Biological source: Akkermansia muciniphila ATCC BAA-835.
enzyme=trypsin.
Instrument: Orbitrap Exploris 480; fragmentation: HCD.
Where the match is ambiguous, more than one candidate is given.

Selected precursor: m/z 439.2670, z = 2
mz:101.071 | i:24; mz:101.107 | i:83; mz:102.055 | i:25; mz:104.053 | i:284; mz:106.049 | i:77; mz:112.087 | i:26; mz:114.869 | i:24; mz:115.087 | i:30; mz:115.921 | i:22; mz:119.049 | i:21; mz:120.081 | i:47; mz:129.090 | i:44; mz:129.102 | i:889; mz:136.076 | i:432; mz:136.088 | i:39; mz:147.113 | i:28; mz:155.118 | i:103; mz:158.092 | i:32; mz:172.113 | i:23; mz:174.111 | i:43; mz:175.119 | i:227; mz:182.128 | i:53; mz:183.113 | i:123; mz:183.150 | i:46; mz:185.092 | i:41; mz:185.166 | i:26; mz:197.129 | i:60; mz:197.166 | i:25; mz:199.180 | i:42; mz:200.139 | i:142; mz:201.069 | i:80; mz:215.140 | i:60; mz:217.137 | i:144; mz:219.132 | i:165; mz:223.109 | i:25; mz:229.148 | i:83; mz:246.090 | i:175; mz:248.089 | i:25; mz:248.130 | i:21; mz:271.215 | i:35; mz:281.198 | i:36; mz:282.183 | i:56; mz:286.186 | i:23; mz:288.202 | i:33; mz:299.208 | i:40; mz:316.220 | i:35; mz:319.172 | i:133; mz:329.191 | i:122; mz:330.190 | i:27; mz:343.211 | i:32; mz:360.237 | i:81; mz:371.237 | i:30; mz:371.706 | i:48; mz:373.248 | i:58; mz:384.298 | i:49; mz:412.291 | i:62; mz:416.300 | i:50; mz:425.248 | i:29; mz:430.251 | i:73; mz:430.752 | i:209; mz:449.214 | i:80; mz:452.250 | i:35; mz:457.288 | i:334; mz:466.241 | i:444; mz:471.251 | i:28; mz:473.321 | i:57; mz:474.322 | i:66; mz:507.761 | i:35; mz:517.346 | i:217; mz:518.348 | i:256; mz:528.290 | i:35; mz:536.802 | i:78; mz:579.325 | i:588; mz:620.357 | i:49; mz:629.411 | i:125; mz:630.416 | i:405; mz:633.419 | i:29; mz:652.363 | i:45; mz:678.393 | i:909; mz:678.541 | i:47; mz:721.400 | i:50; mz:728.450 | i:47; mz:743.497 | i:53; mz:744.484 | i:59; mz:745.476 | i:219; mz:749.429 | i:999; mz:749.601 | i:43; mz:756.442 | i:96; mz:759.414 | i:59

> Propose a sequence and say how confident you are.
KAVLFGSR 99%

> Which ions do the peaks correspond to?
101.107 -> a1, 112.087 -> R-NH3 immonium, 120.081 -> F immonium, 158.092 -> y1-NH3, 175.119 -> y1, 182.128 -> b2-H2O, 183.113 -> b2-NH3, 200.139 -> b2, 271.215 -> a3, 281.198 -> b3-H2O, 282.183 -> b3-NH3, 299.208 -> b3, 319.172 -> y3, 384.298 -> a4, 412.291 -> b4, 430.752 -> precursor-NH3^2, 449.214 -> y4-NH3, 466.241 -> y4, 579.325 -> y5, 678.393 -> y6, 749.429 -> y7

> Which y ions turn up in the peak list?
y1, y3, y4, y5, y6 and y7.

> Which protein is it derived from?
DNA polymerase beta domain protein region (Amuc_1691, B2UM65), residues 17 to 24.

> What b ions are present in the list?
b2, b3 and b4.